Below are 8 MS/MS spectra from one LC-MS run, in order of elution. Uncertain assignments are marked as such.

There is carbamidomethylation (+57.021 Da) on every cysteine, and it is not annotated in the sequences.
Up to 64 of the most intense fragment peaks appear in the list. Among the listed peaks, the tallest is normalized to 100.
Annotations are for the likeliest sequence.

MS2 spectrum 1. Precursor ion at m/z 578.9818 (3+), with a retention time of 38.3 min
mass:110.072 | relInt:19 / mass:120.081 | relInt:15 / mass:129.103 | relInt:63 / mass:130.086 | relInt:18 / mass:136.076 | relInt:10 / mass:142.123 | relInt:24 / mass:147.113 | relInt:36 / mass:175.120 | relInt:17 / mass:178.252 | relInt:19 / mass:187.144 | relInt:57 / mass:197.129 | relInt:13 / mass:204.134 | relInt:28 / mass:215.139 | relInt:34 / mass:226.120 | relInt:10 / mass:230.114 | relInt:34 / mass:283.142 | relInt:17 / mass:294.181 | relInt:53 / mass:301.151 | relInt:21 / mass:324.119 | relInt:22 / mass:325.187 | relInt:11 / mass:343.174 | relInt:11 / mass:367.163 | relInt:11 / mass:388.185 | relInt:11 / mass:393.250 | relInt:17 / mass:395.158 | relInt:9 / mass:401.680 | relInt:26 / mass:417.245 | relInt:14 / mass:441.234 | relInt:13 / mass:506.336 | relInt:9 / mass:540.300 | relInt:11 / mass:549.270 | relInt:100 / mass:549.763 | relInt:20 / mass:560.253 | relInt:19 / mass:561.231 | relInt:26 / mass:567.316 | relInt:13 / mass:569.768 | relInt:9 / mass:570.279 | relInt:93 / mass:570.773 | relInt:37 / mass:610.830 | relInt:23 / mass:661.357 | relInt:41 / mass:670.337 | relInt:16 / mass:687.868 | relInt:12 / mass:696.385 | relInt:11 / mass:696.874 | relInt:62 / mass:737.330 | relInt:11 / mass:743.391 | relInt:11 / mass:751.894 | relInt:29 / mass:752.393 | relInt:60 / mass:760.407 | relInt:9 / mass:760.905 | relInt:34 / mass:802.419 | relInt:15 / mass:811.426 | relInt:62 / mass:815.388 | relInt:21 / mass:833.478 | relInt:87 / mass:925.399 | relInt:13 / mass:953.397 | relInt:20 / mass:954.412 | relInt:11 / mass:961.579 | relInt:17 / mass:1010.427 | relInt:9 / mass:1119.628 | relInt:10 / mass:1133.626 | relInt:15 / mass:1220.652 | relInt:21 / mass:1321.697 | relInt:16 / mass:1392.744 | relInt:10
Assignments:
| m/z | ion |
|---|---|
| 147.113 | y1 +K |
| 294.181 | y2 +F |
| 393.250 | y3 +V |
| 197.129 | y3^2 |
| 506.336 | y4 +I |
| 833.478 | y7 +PTE |
| 417.245 | y7^2 |
| 961.579 | y8 +K |
| 1133.626 | y10 +GN[Deamidated] |
| 567.316 | y10^2 |
| 1220.652 | y11 +S |
| 610.830 | y11^2 |
| 1321.697 | y12 +T |
| 661.357 | y12^2 |
| 1392.744 | y13 +A |
| 696.874 | y13^2 |
| 760.905 | y14^2 +Q |
| 811.426 | y15^2 +T |
| 215.139 | b2 +IT |
| 129.103 | y1-H2O |
| 130.086 | y1-NH3 |
| 687.868 | y13-H2O^2 |
| 751.894 | y14-H2O^2 |
| 752.393 | y14-NH3^2 |
| 802.419 | y15-H2O^2 |
| 325.187 | b3-H2O |
| 187.144 | a2 |
| 230.114 | int TQ |
| 283.142 | int TQA-H2O |
| 301.151 | int TQA |
| 388.185 | int QATS |
| 441.234 | int PTEI |
| 540.300 | int PTEIV |
| 120.081 | F immonium |
What it could be:
  ITQATSGN[Deamidated]KPTEIVFK | good, 95%

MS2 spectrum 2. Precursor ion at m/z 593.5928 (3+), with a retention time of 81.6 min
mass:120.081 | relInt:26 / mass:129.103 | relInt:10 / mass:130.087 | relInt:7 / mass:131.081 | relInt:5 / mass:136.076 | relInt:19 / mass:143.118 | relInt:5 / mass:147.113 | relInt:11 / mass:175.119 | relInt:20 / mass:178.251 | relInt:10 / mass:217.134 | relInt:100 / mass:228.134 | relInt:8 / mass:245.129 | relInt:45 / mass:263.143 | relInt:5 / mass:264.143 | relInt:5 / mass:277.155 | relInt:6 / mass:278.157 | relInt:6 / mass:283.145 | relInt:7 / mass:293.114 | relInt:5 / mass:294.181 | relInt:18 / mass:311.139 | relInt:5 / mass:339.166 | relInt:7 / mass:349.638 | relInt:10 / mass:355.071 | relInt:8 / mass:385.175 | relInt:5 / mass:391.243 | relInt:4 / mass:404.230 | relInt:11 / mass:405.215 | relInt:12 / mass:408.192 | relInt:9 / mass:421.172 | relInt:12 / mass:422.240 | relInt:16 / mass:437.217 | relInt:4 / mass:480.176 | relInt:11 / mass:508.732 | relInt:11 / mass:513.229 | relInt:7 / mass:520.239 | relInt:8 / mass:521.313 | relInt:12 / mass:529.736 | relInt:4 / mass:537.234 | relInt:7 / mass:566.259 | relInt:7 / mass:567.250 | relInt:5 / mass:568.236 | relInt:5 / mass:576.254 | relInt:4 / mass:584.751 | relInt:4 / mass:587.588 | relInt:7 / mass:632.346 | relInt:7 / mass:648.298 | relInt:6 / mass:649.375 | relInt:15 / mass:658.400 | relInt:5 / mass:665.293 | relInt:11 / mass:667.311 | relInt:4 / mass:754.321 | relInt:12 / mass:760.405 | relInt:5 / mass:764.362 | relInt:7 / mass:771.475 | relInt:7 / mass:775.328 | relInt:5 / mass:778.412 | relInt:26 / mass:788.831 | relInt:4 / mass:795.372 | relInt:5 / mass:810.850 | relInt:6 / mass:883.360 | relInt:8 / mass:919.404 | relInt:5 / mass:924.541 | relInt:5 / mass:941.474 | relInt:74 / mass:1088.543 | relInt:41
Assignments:
| m/z | ion |
|---|---|
| 175.119 | y1 +R |
| 437.217 | y3 +FD |
| 566.259 | y4 +E |
| 754.321 | y6 +GM |
| 883.360 | y7 +E |
| 775.328 | y13^2 |
| 810.850 | y14^2 +A |
| 665.293 | y11-H2O^2 |
| 131.081 | a2 |
| 587.588 | precursor-H2O^3 |
| 120.081 | F immonium |
What it could be:
  GTATTVEVVEGMEFDR + a potassium ion in place of a proton (+37.956 Da) (site open) | tentative, 40%

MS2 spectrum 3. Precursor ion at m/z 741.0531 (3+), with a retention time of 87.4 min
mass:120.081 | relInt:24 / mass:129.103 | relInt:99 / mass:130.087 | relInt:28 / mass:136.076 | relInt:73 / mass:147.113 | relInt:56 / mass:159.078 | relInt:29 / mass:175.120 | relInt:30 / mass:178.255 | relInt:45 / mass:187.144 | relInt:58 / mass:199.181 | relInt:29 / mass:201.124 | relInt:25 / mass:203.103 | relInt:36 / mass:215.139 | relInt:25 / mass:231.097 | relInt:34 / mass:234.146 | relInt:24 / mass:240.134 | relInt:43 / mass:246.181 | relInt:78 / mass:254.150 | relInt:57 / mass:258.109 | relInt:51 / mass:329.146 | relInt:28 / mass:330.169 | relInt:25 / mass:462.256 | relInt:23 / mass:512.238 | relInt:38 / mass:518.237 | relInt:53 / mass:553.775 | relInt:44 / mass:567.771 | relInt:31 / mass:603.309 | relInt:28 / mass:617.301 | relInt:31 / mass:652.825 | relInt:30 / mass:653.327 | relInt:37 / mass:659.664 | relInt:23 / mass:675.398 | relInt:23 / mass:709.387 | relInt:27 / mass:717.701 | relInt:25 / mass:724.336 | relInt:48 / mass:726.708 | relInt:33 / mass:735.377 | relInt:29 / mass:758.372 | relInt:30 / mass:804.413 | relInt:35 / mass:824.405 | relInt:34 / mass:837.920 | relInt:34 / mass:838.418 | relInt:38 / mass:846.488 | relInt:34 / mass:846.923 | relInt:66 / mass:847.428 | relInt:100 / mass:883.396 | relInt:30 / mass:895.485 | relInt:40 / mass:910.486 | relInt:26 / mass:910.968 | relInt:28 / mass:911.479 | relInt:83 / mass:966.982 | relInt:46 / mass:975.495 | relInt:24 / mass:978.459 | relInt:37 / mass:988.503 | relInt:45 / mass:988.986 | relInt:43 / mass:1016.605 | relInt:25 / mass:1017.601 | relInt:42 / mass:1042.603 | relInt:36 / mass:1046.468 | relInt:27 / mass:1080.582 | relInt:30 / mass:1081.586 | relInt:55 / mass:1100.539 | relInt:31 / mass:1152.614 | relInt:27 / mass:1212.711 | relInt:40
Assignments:
| m/z | ion |
|---|---|
| 147.113 | y1 +K |
| 246.181 | y2 +V |
| 462.256 | y4 +TD |
| 804.413 | y7 +NDI |
| 846.923 | y15^2 |
| 910.968 | y16^2 +K |
| 975.495 | y17^2 +E |
| 159.078 | b2 +AS |
| 518.237 | b9^2 |
| 567.771 | b10^2 +V |
| 617.301 | b11^2 +V |
| 652.825 | b12^2 +A |
| 988.503 | b18^2 |
| 129.103 | y1-H2O |
| 130.087 | y1-NH3 |
| 837.920 | y15-H2O^2 |
| 838.418 | y15-NH3^2 |
| 966.982 | y17-NH3^2 |
| 254.150 | b3-H2O |
| 735.377 | precursor-NH3^3 |
| 653.327 | b12^2 M+1 |
| 847.428 | y15^2 M+1 |
What it could be:
  ASLEKPELEVVAINDITDVK and a potassium ion in place of a proton (+37.956 Da), position not fixed by the fragments | good, 90%

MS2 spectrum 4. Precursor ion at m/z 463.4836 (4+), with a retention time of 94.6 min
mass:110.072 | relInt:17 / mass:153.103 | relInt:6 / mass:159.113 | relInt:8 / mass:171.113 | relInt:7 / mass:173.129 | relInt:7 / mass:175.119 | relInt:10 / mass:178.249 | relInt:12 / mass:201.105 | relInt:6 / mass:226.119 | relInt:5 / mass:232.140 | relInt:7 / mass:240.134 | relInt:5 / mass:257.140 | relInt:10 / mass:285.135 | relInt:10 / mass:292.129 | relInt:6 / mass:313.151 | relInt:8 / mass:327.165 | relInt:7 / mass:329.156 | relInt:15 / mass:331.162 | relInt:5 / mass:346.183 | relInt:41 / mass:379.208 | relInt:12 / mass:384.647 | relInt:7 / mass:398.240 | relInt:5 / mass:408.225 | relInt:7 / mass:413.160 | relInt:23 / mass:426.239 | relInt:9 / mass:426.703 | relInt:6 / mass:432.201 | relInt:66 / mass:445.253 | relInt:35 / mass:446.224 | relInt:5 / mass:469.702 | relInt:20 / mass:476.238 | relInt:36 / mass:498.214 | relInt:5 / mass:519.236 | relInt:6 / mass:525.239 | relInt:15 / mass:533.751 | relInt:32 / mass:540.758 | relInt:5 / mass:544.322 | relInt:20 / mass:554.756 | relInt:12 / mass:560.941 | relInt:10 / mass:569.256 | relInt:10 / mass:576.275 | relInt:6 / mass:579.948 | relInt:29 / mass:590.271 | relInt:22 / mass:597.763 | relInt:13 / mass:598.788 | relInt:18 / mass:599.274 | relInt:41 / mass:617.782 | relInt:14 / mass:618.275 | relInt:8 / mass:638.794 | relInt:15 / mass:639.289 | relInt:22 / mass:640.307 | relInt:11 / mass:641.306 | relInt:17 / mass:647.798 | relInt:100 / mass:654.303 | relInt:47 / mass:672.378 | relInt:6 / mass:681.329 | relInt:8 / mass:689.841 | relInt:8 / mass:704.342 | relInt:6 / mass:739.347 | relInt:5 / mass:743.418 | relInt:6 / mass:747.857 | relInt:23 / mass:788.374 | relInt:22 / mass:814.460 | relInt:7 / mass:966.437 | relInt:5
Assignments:
| m/z | ion |
|---|---|
| 175.119 | y1 +R |
| 232.140 | y2 +G |
| 346.183 | y3 +N |
| 445.253 | y4 +V |
| 544.322 | y5 +V |
| 672.378 | y6 +Q |
| 743.418 | y7 +A |
| 814.460 | y8 +A |
| 533.751 | y10^2 +D[Cation:Ca]V |
| 599.274 | y11^2 +M |
| 647.798 | y12^2 +P |
| 704.342 | y13^2 +I |
| 747.857 | y14^2 +S |
| 171.113 | b2 +LG |
| 329.156 | y3-NH3 |
| 525.239 | y10-NH3^2 |
| 590.271 | y11-H2O^2 |
| 638.794 | y12-H2O^2 |
| 639.289 | y12-NH3^2 |
| 739.347 | y14-NH3^2 |
| 153.103 | b2-H2O |
| 240.134 | b3-H2O |
| 426.239 | b5-H2O |
| 331.162 | int GSVS |
| 398.240 | int AQVV |
What it could be:
  LGSVSIPMDVAAQVVNGR + a calcium ion in place of two protons (+37.947 Da) (site open) | good, 90%

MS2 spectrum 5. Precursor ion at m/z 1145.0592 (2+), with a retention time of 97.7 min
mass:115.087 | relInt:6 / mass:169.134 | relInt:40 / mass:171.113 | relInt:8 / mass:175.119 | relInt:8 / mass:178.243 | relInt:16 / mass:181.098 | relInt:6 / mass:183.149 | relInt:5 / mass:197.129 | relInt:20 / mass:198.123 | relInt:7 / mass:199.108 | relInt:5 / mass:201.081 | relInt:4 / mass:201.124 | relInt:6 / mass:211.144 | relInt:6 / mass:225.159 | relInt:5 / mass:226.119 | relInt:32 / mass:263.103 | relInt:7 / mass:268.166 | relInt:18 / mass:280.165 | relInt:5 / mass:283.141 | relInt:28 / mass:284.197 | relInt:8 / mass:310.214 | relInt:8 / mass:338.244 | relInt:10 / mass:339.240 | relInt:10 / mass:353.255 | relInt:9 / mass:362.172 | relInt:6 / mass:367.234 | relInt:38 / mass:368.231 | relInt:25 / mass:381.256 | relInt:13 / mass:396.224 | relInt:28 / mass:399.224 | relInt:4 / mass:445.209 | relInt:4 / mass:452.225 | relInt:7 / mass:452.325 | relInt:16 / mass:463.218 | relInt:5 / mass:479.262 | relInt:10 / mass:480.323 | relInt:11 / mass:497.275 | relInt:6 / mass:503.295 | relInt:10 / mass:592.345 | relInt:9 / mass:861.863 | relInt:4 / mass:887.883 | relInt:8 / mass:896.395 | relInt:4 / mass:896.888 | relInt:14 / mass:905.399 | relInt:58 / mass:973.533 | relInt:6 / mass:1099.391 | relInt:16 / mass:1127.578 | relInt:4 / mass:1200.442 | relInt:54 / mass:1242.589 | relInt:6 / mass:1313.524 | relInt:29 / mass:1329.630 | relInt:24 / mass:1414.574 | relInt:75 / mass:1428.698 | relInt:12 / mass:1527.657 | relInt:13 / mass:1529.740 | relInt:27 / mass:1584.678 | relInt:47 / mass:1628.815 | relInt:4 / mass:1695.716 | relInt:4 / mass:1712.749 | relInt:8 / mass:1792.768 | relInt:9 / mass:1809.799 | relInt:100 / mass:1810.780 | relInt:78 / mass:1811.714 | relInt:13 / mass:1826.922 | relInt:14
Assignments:
| m/z | ion |
|---|---|
| 175.119 | y1 +R |
| 503.295 | y4 +TVQ |
| 973.533 | y8 |
| 1127.578 | y10 +GD[Dehydrated] |
| 1242.589 | y11 +D |
| 1329.630 | y12 +S |
| 1428.698 | y13 +V |
| 1529.740 | y14 +T |
| 1628.815 | y15 +V |
| 1826.922 | y17 +PT |
| 263.103 | b2 +FD |
| 362.172 | b3 +V |
| 463.218 | b4 +T |
| 445.209 | b4-H2O |
What it could be:
  FDVTPTVTVSDGD[Dehydrated]LEIDTVQR | speculative, 35%

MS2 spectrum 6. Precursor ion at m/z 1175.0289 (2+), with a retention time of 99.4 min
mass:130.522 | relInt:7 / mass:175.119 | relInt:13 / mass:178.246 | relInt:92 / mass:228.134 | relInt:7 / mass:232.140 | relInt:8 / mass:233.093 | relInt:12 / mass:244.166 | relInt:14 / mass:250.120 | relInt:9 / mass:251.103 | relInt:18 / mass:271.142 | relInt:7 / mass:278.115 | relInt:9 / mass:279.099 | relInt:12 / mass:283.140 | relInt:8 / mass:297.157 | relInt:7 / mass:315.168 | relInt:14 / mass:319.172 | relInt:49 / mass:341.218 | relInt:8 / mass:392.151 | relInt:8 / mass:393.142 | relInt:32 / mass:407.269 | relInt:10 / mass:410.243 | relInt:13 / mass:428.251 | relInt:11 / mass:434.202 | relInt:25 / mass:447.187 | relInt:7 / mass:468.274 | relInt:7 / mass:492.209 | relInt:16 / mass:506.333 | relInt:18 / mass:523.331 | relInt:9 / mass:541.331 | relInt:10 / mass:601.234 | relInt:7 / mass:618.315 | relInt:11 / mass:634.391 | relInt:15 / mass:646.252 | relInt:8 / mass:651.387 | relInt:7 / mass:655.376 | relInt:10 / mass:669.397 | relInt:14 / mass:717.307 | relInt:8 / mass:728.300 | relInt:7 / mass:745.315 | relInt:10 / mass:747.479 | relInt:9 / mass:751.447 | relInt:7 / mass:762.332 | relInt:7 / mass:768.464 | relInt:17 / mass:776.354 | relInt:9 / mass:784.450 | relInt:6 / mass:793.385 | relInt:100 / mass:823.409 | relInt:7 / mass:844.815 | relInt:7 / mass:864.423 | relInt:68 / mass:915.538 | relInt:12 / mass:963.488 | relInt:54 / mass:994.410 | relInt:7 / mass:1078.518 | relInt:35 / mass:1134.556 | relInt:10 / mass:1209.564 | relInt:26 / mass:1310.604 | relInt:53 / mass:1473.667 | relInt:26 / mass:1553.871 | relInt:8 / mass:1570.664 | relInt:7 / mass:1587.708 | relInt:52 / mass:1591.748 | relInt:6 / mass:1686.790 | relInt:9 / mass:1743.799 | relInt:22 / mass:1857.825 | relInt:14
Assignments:
| m/z | ion |
|---|---|
| 175.119 | y1 +R |
| 232.140 | y2 +G |
| 319.172 | y3 +S |
| 434.202 | y4 +D |
| 793.385 | y7 +PYV |
| 864.423 | y8 +A |
| 963.488 | y9 +V |
| 1078.518 | y10 +D |
| 1209.564 | y11 +M |
| 1310.604 | y12 +T |
| 1473.667 | y13 +Y |
| 1587.708 | y14 +N |
| 1686.790 | y15 +V |
| 1743.799 | y16 +G |
| 1857.825 | y17 +N |
| 278.115 | b2 +NY |
| 393.142 | b3 +N[Deamidated] |
| 492.209 | b4 +V |
| 762.332 | b7 +NGV |
| 776.354 | y7-NH3 |
| 1570.664 | y14-NH3 |
| 646.252 | b6-NH3 |
| 745.315 | b7-NH3 |
| 250.120 | a2 |
| 251.103 | int YN[Deamidated]-CO |
| 271.142 | int VNG |
| 279.099 | int YN[Deamidated] |
| 447.187 | int TMDV |
What it could be:
  NYN[Deamidated]VNGVNYTMDVAPYVDSGR | fair, 75%
  N[Deamidated]YNVNGVNYTMDVAPYVDSGR | speculative, 20%
The site of the modification is ambiguous.

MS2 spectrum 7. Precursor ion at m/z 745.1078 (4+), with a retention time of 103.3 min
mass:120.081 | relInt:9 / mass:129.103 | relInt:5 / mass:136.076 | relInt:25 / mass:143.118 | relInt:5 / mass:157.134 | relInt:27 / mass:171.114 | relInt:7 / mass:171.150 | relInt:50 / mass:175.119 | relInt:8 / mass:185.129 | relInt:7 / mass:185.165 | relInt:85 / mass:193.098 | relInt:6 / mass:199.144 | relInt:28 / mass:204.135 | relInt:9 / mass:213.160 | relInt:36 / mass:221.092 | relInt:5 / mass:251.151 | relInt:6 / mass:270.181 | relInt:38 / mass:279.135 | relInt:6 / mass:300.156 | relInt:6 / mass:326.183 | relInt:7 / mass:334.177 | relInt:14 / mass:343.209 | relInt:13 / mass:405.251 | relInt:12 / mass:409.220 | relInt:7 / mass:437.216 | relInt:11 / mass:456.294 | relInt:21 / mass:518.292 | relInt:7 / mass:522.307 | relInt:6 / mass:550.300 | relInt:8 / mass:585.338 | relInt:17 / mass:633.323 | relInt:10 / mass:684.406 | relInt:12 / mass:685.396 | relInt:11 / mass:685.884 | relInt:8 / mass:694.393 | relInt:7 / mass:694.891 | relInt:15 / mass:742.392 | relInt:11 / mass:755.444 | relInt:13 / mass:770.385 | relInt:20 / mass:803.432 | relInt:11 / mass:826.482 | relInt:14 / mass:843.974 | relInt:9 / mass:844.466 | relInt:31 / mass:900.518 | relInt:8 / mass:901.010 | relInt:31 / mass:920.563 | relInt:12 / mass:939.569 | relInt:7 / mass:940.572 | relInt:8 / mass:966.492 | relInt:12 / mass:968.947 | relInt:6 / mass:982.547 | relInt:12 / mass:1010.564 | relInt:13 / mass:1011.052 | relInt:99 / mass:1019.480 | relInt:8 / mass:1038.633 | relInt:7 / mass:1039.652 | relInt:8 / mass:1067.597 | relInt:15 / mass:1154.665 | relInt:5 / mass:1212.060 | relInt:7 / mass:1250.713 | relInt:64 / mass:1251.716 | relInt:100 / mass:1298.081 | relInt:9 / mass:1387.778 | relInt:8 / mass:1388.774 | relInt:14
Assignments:
| m/z | ion |
|---|---|
| 204.135 | y2 +GK |
| 518.292 | y5 +NTV |
| 633.323 | y6 +D |
| 803.432 | y8 +GL |
| 966.492 | y9 +Y |
| 968.947 | y17^2 |
| 1019.480 | y18^2 +T |
| 1212.060 | y23^2 |
| 1298.081 | y25^2 +GD |
| 199.144 | b2 +VV |
| 270.181 | b3 +A |
| 129.103 | y1-H2O |
| 171.150 | a2 |
| 334.177 | int LYG |
| 120.081 | F immonium |
| 136.076 | Y immonium |
What it could be:
  VVAIGDGGGDVTFTVQENTLYGLDNTVGK with a calcium ion in place of two protons (+37.947 Da); the site is not settled | tentative, 40%

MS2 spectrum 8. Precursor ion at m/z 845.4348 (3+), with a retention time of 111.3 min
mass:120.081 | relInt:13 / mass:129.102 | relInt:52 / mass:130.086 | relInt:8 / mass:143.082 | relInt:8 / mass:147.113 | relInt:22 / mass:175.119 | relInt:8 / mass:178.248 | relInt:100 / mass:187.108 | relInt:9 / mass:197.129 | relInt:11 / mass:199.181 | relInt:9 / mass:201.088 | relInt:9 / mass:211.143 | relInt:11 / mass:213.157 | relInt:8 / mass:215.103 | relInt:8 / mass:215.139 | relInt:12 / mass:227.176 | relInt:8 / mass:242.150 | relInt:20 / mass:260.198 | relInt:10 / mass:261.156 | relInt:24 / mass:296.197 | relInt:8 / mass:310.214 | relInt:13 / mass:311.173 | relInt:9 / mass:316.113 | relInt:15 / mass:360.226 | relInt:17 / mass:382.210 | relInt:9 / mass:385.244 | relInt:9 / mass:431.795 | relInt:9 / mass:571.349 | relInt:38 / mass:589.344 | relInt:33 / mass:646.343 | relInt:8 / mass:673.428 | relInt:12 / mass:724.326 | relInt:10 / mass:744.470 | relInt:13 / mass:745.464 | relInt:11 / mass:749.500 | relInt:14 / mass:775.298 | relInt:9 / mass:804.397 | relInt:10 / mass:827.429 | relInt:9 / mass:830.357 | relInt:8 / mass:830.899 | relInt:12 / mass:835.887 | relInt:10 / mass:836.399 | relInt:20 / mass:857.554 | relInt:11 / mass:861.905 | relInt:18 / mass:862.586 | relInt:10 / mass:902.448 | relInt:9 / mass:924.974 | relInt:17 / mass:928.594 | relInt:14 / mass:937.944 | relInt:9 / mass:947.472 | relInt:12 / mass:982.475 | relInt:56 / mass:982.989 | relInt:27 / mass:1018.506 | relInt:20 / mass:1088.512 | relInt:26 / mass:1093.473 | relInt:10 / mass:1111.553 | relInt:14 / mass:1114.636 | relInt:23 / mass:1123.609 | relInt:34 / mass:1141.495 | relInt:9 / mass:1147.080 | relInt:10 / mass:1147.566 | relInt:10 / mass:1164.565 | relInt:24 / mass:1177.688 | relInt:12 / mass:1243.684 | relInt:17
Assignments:
| m/z | ion |
|---|---|
| 147.113 | y1 +K |
| 260.198 | y2 +L |
| 571.349 | y5 +PDV |
| 724.326 | y6 +D[Cation:Ca] |
| 947.472 | y17^2 |
| 982.989 | y18^2 +A |
| 1018.506 | y19^2 +A |
| 1111.553 | y21^2 +SV |
| 1147.080 | y22^2 +A |
| 143.082 | b2 +AA |
| 242.150 | b3 +V |
| 129.102 | y1-H2O |
| 130.086 | y1-NH3 |
| 382.210 | b5-H2O |
What it could be:
  AAVASVAAATQLNLVLMADDPDVLK plus a calcium ion in place of two protons (+37.947 Da), site not determined | tentative, 40%

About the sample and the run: Species of origin: Moorella thermoacetica ATCC 39073. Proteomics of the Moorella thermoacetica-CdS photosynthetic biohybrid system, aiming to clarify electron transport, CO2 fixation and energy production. Enzyme: trypsin. Peptides were fragmented with HCD and the spectra were recorded on Orbitrap Fusion Lumos.